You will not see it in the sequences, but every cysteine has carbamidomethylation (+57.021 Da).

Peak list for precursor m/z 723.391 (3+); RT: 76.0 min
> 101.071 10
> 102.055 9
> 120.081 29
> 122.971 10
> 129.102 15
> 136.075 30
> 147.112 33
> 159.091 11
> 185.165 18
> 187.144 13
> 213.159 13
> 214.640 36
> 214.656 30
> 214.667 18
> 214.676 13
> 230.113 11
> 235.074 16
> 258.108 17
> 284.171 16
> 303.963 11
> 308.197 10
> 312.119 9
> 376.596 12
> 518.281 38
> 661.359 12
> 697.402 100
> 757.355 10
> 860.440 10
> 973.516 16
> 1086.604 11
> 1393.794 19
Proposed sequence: QEAVSM[Oxidation]IPPLLLNVEPHHK
How sure: high, 90%
Monoisotopic mass: 2167.1460 Da; Bond coverage: 8 of 18; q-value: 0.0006; Precursor neutral mass: 2167.151 Da; Order not shown by the fragments: Q1-E2, A3-I7, P8-L10, N13-E15, P16-H17
Identified fragments: 147.112 (y1), 284.171 (y2), 518.281 (y4), 860.440 (y7), 973.516 (y8), 1086.604 (y9), 1393.794 (y12), 697.402 (y12^2), 258.108 (b2), 129.102 (y1-H2O), 312.119 (b3-NH3), 757.355 (b7-H2O), 101.071 (a1), 230.113 (a2), 235.074 (internal SM[Oxidation]), 308.197 (internal IPP), 102.055 (immonium E)

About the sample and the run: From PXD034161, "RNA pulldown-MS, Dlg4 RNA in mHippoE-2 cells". Sample from Mus musculus. Recorded for this sample: strain: mHippoE-2; material: hippocampal cell line lysate; extract: RNA pulldown, streptavidin-agarose, biotin elution. Proteins were cut into peptides with trypsin. The peptides were measured on Q Exactive HF.